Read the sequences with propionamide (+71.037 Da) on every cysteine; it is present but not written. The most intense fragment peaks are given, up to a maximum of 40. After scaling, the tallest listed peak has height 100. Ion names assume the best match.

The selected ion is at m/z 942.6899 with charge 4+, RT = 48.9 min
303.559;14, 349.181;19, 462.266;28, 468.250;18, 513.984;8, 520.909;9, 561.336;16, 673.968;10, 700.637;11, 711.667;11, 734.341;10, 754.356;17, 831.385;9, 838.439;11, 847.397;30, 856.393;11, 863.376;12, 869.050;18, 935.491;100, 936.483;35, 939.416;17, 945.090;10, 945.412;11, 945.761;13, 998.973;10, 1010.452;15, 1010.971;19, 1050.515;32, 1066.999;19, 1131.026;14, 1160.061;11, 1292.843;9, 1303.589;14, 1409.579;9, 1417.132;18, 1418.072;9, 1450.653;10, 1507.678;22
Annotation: 349.181 [y3+ +SSR]; 462.266 [y4+ +L]; 561.336 [y5+ +V]; 838.439 [y7+ +NY]; 935.491 [y8+ +P]; 468.250 [y8++]; 1050.515 [y9+ +D]; 1507.678 [y14+]; 754.356 [y14++]; 856.393 [b8+]; 847.397 [b15++]; 1010.452 [b18++ +PDN]; 673.968 [b18+++]; 1066.999 [b19++ +L]; 711.667 [b19+++]; 1131.026 [b20++ +Q]; 869.050 [b24+++]; 1417.132 [b26++ +LD]; 945.090 [b26+++]
Possible sequences:
1. HGGYKPTDEHKTDLNPDNLQGGDDLDPNYVLSSR [fairly confident]
Modifications: none
Molecular formula: C160H243N47O59
Calculated monoisotopic mass: 3766.7459 Da
Explained intensity: 64%
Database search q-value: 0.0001
Protein match: Creatine kinase B-type (CKB, Q5EA61)
Species: Bos taurus
Order taken from the database: H1-D8, E9-N15, P16-N18, G21-D24, N28-Y29, S32-R34

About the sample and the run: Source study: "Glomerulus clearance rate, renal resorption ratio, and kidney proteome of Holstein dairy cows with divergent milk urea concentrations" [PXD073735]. Sample source (organism): Bos taurus. Recorded for this sample: strain: German Holstein; material: kidney cortex and medulla; medium: total mixed ration, 15% crude protein. The proteins underwent trypsin digestion. Acquired on Q Exactive HF.